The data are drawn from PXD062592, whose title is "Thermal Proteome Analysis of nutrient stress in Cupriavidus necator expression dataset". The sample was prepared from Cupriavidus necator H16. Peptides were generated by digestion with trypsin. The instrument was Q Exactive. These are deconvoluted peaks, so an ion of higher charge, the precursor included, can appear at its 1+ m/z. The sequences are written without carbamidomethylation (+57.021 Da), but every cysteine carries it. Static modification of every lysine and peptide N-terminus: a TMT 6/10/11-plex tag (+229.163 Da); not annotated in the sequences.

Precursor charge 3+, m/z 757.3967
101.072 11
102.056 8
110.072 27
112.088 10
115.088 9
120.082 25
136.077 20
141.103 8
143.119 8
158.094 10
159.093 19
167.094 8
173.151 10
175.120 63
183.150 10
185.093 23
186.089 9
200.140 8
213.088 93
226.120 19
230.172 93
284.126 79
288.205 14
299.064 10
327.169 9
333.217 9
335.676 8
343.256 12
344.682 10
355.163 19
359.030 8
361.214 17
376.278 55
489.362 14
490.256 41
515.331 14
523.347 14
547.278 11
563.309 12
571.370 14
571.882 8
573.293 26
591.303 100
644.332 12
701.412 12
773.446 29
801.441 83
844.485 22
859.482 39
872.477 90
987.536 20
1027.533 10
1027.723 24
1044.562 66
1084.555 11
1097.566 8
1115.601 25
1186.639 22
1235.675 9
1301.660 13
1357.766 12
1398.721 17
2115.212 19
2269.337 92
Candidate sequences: {"METPIAPDAAGQTGWNLLR": "secure"}
Modifications: only the fixed ones
Chemical formula: C97[13C]4H161N26[15N]O30S
Calculated monoisotopic mass: 2269.1728 Da
Share of listed intensity explained: 69%
Source protein: Amino acid aldolase or racemase (H16_B1211, Q0K1X3)
Protein positions: 21-39
Species: Cupriavidus necator
Measured neutral mass: 2269.168 Da
Order not fixed by the main ion series: P4-I5, T13-G14, N16-L17
Matched peaks: immonium Q (101.072), immonium E (102.056), immonium R-17 (112.088), y1-17 (158.094), immonium W (159.093), y1 (175.120), int. PD-28 (185.093), int. GQ (186.089), int. PD (213.088), tag ion (230.172), int. APD (284.126), y2 (288.205), a1 (333.217), int. APDA (355.163), b1 (361.214), b2 (490.256), y4 (515.331), a3 (563.309), b3-18 (573.293), b3 (591.303), y5 (701.412), a5 (773.446), b5 (801.441), a6 (844.485), y7 (859.482), b6 (872.477), y8 (987.536), y9-17 (1027.533), y9 (1044.562), b8 (1084.555), y10 (1115.601), y11 (1186.639), y12 (1301.660), y13 (1398.721)